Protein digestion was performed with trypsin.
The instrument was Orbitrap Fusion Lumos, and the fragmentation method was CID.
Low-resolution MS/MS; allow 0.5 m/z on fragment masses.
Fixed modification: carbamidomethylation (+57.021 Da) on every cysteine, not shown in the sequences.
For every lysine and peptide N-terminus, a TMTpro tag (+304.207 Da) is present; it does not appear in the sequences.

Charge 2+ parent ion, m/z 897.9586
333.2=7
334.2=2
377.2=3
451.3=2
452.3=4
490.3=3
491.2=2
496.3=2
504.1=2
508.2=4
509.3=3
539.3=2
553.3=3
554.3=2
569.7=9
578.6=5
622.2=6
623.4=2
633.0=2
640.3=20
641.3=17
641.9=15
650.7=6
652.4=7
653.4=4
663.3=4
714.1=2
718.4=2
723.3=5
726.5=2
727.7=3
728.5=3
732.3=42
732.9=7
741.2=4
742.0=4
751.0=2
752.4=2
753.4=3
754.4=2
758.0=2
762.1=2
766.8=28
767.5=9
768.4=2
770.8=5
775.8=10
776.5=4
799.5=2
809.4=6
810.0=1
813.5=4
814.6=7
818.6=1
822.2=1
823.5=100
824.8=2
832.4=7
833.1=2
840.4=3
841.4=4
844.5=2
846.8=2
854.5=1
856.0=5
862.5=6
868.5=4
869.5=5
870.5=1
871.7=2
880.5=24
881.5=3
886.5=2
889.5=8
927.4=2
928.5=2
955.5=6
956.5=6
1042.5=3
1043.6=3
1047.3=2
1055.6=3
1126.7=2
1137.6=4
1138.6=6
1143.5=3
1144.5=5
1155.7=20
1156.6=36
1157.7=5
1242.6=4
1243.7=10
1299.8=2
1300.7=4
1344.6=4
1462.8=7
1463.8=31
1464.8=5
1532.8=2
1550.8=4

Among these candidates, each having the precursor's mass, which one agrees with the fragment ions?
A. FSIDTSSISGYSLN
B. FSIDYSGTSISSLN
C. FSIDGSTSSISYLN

Option A, FSIDTSSISGYSLN. The matched b and y ions number 19 for A, 7 for B and 8 for C.

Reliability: 99%
Matched peaks:
| m/z | ion |
|---|---|
| 333.2 | y3+ |
| 452.3 | b1+ |
| 496.3 | y4+ |
| 539.3 | b2+ |
| 553.3 | y5+ |
| 622.2 | y6-H2O+ |
| 640.3 | y6+ |
| 652.4 | b3+ |
| 753.4 | y7+ |
| 767.5 | b4+ |
| 768.4 | b4+ isotope |
| 823.5 | y8-NH3+ |
| 868.5 | b5+ |
| 955.5 | b6+ |
| 1042.5 | b7+ |
| 1137.6 | b8-H2O+ |
| 1143.5 | y11+ |
| 1155.7 | b8+ |
| 1242.6 | b9+ |
| 1462.8 | b11+ |